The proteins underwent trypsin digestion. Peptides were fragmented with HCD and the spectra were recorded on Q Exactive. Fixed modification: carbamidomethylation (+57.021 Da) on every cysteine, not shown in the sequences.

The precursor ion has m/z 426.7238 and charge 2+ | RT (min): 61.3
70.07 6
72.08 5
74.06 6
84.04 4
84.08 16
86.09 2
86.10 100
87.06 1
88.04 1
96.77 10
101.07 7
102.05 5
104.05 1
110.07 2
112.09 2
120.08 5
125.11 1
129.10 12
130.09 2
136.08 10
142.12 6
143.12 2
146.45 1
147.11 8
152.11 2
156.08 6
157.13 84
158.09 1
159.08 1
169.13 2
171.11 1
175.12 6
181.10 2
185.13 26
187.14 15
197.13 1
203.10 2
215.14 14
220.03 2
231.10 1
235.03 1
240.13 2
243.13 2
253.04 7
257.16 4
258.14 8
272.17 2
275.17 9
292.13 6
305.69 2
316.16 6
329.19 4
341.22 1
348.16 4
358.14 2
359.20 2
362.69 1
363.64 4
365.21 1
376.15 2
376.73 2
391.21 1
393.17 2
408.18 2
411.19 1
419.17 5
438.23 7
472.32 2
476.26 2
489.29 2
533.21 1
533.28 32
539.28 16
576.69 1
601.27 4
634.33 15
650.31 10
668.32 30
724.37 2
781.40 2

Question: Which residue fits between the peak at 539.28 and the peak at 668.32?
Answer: The peaks are 129.04 apart, matching glutamate (E) with residue mass 129.04.

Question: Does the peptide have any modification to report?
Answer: No, there is none to report.

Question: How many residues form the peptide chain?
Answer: 7 amino acid residues.

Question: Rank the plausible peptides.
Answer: ALETYQK [high, 99%]

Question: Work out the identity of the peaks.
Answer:
147.11 → y1
275.17 → y2
438.23 → y3
539.28 → y4
668.32 → y5
781.40 → y6
391.21 → y6++
185.13 → b2
129.10 → y1-H2O
130.09 → y1-NH3
257.16 → y2-H2O
258.14 → y2-NH3
650.31 → y5-H2O
157.13 → a2
203.10 → internal ET-CO
215.14 → internal LE-CO
231.10 → internal ET
243.13 → internal LE
292.13 → internal YQ
393.17 → internal TYQ
74.06 → immonium T
84.04 → immonium E-H2O
84.08 → immonium K-NH3
86.10 → immonium L/I
101.07 → immonium Q
102.05 → immonium E
136.08 → immonium Y

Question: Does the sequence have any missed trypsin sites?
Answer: Zero.